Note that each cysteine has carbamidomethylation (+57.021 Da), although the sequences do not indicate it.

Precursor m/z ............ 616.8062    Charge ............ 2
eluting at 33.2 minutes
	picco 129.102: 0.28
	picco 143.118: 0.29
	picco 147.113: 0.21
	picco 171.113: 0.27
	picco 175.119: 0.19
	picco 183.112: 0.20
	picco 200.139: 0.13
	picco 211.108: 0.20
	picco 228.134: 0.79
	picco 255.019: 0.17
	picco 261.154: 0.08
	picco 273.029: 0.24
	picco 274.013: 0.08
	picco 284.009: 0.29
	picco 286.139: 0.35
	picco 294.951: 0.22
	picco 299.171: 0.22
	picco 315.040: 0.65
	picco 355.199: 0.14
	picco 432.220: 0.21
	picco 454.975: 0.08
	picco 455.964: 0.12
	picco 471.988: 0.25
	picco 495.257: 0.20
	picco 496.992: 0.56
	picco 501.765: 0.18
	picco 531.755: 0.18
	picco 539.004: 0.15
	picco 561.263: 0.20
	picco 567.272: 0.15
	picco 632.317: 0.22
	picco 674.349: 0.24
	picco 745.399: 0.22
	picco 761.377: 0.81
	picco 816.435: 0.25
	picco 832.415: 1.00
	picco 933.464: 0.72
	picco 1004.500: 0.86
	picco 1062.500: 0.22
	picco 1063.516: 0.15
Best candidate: LNATASLEQER selected as M+1, probability 0.90
Modified residues: none; Matched intensity: 47%; Bonds covered: 8 of 10; From protein: Wolframin (WFS1, O76024); Neutral mass: 1231.598 Da (M+1 peak)
Fragment annotation:
	picco 129.102: 0.28 ?
	picco 143.118: 0.29 ?
	picco 147.113: 0.21 ?
	picco 171.113: 0.27 ?
	picco 175.119: 0.19 y1
	picco 183.112: 0.20 ?
	picco 200.139: 0.13 a2
	picco 211.108: 0.20 b2-NH3
	picco 228.134: 0.79 b2
	picco 255.019: 0.17 ?
	picco 261.154: 0.08 ?
	picco 273.029: 0.24 ?
	picco 274.013: 0.08 ?
	picco 284.009: 0.29 ?
	picco 286.139: 0.35 ?
	picco 294.951: 0.22 ?
	picco 299.171: 0.22 b3
	picco 315.040: 0.65 ?
	picco 355.199: 0.14 ?
	picco 432.220: 0.21 y3
	picco 454.975: 0.08 ?
	picco 455.964: 0.12 ?
	picco 471.988: 0.25 ?
	picco 495.257: 0.20 ?
	picco 496.992: 0.56 ?
	picco 501.765: 0.18 ?
	picco 531.755: 0.18 ?
	picco 539.004: 0.15 ?
	picco 561.263: 0.20 y4
	picco 567.272: 0.15 ?
	picco 632.317: 0.22 ?
	picco 674.349: 0.24 y5
	picco 745.399: 0.22 ?
	picco 761.377: 0.81 y6
	picco 816.435: 0.25 ?
	picco 832.415: 1.00 y7
	picco 933.464: 0.72 y8
	picco 1004.500: 0.86 y9
	picco 1062.500: 0.22 ?
	picco 1063.516: 0.15 ?
Likely also present: VADMALHYANK (2+, m/z 616.81): 147.113 = y1; 171.113 = b2; 261.154 = y2; 286.139 = b3; 495.257 = y4; 632.317 = y5; 745.399 = y6; 816.435 = y7; 1062.500 = y9

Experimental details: This sample is of Homo sapiens origin. Enzymatic digestion was performed using trypsin. The experiment used HCD for fragmentation.